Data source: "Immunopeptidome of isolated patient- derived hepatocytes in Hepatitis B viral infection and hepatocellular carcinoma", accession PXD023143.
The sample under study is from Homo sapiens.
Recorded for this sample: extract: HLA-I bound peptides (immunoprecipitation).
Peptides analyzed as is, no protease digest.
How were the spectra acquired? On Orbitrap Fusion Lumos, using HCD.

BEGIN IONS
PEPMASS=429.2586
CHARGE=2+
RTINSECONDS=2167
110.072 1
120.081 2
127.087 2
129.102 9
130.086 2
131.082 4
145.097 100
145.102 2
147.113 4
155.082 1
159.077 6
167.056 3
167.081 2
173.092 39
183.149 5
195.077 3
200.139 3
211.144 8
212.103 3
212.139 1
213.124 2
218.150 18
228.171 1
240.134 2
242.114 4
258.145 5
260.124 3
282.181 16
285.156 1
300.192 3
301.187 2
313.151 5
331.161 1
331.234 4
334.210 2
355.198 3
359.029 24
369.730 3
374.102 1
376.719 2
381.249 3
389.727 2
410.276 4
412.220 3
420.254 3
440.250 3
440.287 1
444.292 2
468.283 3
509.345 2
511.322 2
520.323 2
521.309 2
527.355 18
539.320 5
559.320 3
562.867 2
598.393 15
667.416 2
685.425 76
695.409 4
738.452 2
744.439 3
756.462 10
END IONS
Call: TASAVPLAK
Assignment confidence: 0.99
Alternative assignments: n/a
Theoretical neutral mass: 856.5018 Da
Intensity explained: 81%
Source protein: Hydroxymethylglutaryl-CoA synthase, mitochondrial (HMGCS2, P54868)
Location: 38-46
Organism: Homo sapiens
Measured neutral mass: 856.503 Da
Residues the ladder does not order: V5-P6
Explained peaks:
mz,ion
129.102,y1-H2O+
130.086,y1-NH3+
131.082,AS-CO internal
145.097,a2+
147.113,y1+
155.082,b2-H2O+
159.077,AS internal
173.092,b2+
183.149,PL-CO internal
200.139,y2-H2O+
211.144,PL internal
218.150,y2+
240.134,SAV-H2O internal
242.114,b3-H2O+
258.145,SAV internal
260.124,b3+
282.181,PLA internal
313.151,b4-H2O+
331.161,b4+
331.234,y3+
334.210,y7-H2O++
355.198,SAVP internal
369.730,y8-H2O++
381.249,AVPL internal
410.276,y4-H2O+
412.220,b5-H2O+
420.254,precursor-H2O++
527.355,y5+
598.393,y6+
667.416,y7-H2O+
685.425,y7+
738.452,y8-H2O+
756.462,y8+